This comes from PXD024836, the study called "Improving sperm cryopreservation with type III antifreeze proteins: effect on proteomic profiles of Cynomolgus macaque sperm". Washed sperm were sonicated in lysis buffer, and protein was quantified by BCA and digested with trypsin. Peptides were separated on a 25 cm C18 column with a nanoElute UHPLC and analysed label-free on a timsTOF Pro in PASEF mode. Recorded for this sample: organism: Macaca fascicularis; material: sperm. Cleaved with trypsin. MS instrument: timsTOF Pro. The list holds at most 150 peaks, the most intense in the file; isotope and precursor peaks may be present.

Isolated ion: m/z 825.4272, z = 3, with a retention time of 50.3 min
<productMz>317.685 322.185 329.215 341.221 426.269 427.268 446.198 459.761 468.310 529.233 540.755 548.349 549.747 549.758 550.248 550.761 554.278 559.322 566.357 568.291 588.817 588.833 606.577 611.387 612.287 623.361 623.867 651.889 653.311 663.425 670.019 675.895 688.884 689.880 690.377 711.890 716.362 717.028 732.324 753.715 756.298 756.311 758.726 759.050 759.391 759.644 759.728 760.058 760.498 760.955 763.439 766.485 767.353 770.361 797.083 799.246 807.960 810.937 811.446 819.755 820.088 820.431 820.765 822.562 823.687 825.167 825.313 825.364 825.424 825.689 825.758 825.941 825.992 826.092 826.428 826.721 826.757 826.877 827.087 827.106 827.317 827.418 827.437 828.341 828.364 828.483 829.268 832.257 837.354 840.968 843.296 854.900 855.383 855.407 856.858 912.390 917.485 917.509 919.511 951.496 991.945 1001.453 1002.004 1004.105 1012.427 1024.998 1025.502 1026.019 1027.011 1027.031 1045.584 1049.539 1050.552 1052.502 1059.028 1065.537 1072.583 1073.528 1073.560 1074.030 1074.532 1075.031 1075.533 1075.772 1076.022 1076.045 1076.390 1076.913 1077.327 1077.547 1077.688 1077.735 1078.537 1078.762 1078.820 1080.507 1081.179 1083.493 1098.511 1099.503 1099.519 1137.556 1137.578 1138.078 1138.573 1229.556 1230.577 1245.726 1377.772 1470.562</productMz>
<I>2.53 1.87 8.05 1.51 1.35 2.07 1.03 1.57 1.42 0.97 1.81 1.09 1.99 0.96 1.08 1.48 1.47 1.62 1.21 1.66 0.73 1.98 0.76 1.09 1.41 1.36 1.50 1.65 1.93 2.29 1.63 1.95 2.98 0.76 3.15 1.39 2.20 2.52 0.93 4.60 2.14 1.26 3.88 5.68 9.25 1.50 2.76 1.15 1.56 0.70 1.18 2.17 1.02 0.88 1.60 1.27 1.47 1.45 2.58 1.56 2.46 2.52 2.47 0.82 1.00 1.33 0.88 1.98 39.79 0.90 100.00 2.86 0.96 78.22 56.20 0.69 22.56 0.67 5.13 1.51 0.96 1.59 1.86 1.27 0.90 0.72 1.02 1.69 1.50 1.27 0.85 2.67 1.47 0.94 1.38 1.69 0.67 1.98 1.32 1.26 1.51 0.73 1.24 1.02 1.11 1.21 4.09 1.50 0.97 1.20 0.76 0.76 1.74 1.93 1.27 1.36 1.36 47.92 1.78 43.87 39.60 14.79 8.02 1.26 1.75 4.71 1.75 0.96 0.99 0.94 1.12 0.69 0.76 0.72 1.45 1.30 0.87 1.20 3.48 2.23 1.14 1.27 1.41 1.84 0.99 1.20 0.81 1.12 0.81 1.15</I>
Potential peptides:
1. SLKPLARPPGLDMPFSNTTEFR (prob. 90%)
Modified residues: none
Theoretical neutral mass: 2473.2788 Da
Precursor mass error: -7.7 ppm
Intensity explained: 70%
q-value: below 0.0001
Precursor neutral mass: 2473.260 Da
Residues whose order the peaks leave open: S1-L2, L5-R7, P8-D12, T18-E20, F21-R22
Fragment ions:
| m/z | ion |
|---|---|
| 825.76 | prec 3+ isotope |
| 826.09 | prec 3+ 2nd isotope |
| 826.43 | prec 3+ 3rd isotope |
| 1073.53 | y19 2+ |
| 1074.03 | y19 2+ isotope |
| 825.42 | prec 3+ |
| 1074.53 | y19 2+ 2nd isotope |
| 1075.03 | y19 2+ 3rd isotope |
| 329.22 | b3 |
| 758.73 | y20 3+ |
| 1098.51 | y9 |
| 688.88 | b13 2+ |
| 854.90 | y15 2+ |
| 811.45 | b15 2+ isotope |
| 820.09 | prec-NH3 3+ isotope |
| 766.49 | b7 |
| 653.31 | y5 |
| 322.19 | y2 |
| 1138.08 | y20 2+ isotope |
| 540.76 | y9-H2O 2+ |
| 819.76 | prec-NH3 3+ |
| 623.87 | b12 2+ isotope |
| 837.35 | y7-NH3 |
| 810.94 | b15 2+ |
| 1137.58 | y20 2+ |
| 623.36 | b12 2+ |
| 426.27 | b4 |
| 1080.51 | y9-H2O |
| 1025.00 | y18 2+ |
| 1229.56 | y10 |
| 1099.52 | y9 isotope |
| 1245.73 | b12 |
| 446.20 | PFSN internal |
| 767.35 | y6 |
| 1138.57 | y20 2+ 2nd isotope |
| 549.76 | y9 2+ |
| 855.41 | y15 2+ isotope |
| 1001.45 | y8 |